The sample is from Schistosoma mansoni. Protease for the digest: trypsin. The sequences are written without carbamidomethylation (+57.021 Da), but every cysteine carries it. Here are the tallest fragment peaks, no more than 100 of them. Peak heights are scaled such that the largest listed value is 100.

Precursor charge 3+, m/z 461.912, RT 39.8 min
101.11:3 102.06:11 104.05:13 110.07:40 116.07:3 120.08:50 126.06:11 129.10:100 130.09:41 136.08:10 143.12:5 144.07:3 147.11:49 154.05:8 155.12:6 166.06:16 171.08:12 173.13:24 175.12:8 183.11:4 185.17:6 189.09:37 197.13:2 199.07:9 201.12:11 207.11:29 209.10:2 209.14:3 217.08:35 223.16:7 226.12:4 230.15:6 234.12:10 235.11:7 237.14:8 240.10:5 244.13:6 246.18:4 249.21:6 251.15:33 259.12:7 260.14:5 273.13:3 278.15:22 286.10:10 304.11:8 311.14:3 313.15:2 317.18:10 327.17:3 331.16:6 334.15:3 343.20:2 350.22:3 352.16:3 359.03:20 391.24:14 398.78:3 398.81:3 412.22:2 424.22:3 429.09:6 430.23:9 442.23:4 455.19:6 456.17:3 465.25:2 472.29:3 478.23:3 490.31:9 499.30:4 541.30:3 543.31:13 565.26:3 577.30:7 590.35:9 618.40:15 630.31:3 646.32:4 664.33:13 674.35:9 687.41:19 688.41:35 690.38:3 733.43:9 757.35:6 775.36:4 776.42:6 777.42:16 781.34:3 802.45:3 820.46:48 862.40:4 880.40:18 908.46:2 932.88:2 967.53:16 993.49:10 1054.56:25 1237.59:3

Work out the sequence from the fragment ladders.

The neutral mass of the precursor (m/z 461.912, 3+) is 1382.714 Da.

For the y series, read from the C-terminus and start from water plus a proton (19.018):
y1 147.11: +128.09 = K
y2 278.15: +131.04 = M
y3 391.24: +113.09 = L/I
y4 490.31: +99.07 = V
y5 618.40: +128.09 = K
y6 733.43: +115.03 = D
y7 820.46: +87.03 = S
y8 967.53: +147.07 = F
y9 1054.56: +87.03 = S
End of the y ladder to MH+: 329.16 = a stretch of undetermined residues

Here is the b series, read from the N-terminus and starting from a proton (1.007):
b2 201.12: +200.11 = maybe L/I + S, or T + V; order not shown
b(n) 993.49: +792.37 = a stretch of undetermined residues
Last b -> MH+ - H2O (whole peptide): 372.22 = a stretch of undetermined residues

The complement of y 1054.56 lies 129.05 from b 201.12: E

Together the steps give (200.11 Da)ESFSDKVLMK, with each open stretch written as its mass. Any L could be I.

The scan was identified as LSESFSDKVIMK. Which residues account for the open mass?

LS weighs 200.116, for the gap of 200.11.
Calculated mass 1382.712 Da; observed 1382.714 Da.

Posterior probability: 99%
Peak identities:
m/z 101.11: imm. K
m/z 102.06: imm. E
m/z 104.05: imm. M
m/z 120.08: imm. F
m/z 129.10: y1-H2O+
m/z 130.09: y1-NH3+
m/z 147.11: y1+
m/z 173.13: a2+
m/z 183.11: b2-H2O+
m/z 201.12: b2+
m/z 260.14: y2-H2O+
m/z 278.15: y2+
m/z 286.10: int(SES-H2O)
m/z 304.11: int(SES)
m/z 313.15: int(SDK-H2O)
m/z 331.16: int(SDK)
m/z 343.20: int(DKV)
m/z 391.24: y3+
m/z 424.22: y11+++
m/z 430.23: int(SDKV)
m/z 472.29: y4-H2O+
m/z 478.23: int(FSDK)
m/z 490.31: y4+
m/z 618.40: y5+
m/z 733.43: y6+
m/z 802.45: y7-H2O+
m/z 820.46: y7+
m/z 967.53: y8+
m/z 993.49: b9+
m/z 1054.56: y9+